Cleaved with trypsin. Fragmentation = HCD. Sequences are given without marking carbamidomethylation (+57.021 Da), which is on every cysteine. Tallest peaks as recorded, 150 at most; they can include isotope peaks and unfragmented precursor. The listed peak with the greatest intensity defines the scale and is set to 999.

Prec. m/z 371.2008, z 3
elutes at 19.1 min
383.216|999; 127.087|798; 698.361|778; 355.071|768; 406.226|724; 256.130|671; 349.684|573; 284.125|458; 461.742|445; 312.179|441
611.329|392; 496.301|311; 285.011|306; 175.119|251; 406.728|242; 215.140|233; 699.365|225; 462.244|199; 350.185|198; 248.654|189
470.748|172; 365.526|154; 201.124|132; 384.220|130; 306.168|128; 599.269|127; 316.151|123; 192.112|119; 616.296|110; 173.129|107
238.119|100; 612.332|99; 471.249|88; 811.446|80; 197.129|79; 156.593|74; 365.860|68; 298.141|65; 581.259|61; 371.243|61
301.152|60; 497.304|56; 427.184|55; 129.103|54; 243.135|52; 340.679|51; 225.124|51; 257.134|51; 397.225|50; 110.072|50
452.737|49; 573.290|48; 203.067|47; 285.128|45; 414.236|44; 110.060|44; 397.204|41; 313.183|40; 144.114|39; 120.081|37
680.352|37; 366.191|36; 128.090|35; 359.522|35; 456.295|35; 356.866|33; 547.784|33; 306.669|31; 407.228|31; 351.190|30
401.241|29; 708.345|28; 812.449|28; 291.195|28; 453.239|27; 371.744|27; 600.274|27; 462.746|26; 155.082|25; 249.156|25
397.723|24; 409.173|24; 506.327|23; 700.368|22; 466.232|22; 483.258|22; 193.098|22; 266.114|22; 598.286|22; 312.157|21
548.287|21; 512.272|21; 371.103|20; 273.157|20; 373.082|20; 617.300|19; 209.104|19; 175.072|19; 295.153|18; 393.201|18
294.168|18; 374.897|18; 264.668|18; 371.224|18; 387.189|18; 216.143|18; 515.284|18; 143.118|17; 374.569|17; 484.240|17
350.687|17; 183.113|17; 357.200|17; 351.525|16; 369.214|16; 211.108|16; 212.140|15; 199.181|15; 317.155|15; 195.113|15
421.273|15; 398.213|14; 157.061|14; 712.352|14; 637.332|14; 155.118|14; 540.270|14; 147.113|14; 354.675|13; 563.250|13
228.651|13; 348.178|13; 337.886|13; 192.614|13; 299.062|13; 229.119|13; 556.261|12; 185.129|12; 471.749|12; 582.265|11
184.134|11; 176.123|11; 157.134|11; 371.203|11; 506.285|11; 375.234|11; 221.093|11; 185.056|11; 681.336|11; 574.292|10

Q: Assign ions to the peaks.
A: y1 +R (175.119), y2 +H (312.179), y2++ (156.593), y3 +A (383.216), y3++ (192.112), y4 +I (496.301), y4++ (248.654), y5 +D (611.329), y5++ (306.168), y6 +S (698.361), y6++ (349.684), y7 +L (811.446), y7++ (406.226), y8++ +E (470.748), b2 +[Carbamyl]-KE (301.152), b3 +L (414.236), b5 +SD (616.296), y2-H2O (294.168), y2-NH3 (295.153), y6-H2O (680.352), y6-NH3 (681.336), y6-H2O++ (340.679), y7-H2O++ (397.225), y8-H2O++ (461.742), b2-NH3 (284.125), b4-H2O (483.258), b4-NH3 (484.240), b5-H2O (598.286), b5-NH3 (599.269), b6-NH3 (712.352), a1 (144.114), a2 (273.157), parent-NH3+++ (365.526), parent+++ (371.203), internal IA-CO (157.134), internal LS-CO (173.129), internal SD-CO (175.072), internal LS-H2O (183.113), internal SD-H2O (185.056), internal IA (185.129), internal LS (201.124), internal SD (203.067), internal AH (209.104), internal EL-CO (215.140), internal EL-H2O (225.124), internal DI (229.119), internal EL (243.135), internal LSD-H2O (298.141), internal LSD (316.151), internal SDIA (387.189), Imm-H (110.072), y1 M+1 (176.123), y3++ M+1 (192.614), internal EL-CO M+1 (216.143), y4++ M+1 (249.156), b2-NH3 M+1 (285.128), y5++ M+1 (306.669), y2 M+1 (313.183), internal LSD M+1 (317.155), y6++ M+1 (350.185), y6++ M+2 (350.687), parent-NH3+++ M+1 (365.860), parent-NH3+++ M+2 (366.191), y3 M+1 (384.220), y7-H2O++ M+1 (397.723), y7++ M+1 (406.728), y7++ M+2 (407.228), y8-H2O++ M+1 (462.244), y8-H2O++ M+2 (462.746), y8++ M+1 (471.249), y8++ M+2 (471.749), y4 M+1 (497.304), b5-NH3 M+1 (600.274), y5 M+1 (612.332), b5 M+1 (617.300), y6 M+1 (699.365), y6 M+2 (700.368), y7 M+1 (812.449)

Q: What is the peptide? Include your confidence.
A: [Carbamyl]-KELSDIAHR
How sure: almost certain
Could also be: none in contention

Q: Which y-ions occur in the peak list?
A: y1, y2, y3, y4, y5, y6, y7 and y8.